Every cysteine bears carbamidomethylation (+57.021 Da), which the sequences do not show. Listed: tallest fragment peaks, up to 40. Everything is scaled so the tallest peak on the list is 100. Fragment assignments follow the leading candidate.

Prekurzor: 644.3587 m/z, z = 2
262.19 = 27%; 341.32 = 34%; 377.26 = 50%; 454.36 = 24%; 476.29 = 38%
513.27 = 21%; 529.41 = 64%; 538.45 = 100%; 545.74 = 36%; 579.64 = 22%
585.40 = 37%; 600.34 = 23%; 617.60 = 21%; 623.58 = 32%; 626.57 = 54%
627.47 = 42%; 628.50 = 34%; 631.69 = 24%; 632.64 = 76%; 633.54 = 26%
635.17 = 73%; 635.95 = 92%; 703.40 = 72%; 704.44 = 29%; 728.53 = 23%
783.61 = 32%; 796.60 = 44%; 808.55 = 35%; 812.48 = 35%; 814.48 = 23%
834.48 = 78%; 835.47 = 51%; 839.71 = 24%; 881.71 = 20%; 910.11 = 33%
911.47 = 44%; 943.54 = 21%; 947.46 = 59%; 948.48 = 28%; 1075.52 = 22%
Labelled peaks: 538.45 [y9^2+], 834.48 [y7], 635.17 [parent-18^2+], 703.40 [y6], 947.46 [y8], 835.47 [y7 M+1], 377.26 [y3], 911.47 [b8], 476.29 [y4], 585.40 [b5], 812.48 [b7], 341.32 [b3], 704.44 [y6 M+1], 948.48 [y8 M+1], 262.19 [y2], 454.36 [b4], 1075.52 [y9]
Likeliest peptide: VLQLMNLVDSR
Probability correct: 99%
Modifications: none; Share of listed intensity explained: 49%; Cleavages seen: 7 of 10; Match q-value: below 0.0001; Observed mass: 1286.703 Da

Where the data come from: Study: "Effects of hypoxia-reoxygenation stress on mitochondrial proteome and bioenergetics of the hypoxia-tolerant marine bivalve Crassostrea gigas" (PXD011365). The material is from Magallana gigas. Conditions of this sample: material: gill mitochondria; extract: phosphoprotein-enriched mitochondrial proteins. Enzyme used for proteolysis: trypsin. Fragment masses are of low resolution, good to about 0.5 m/z.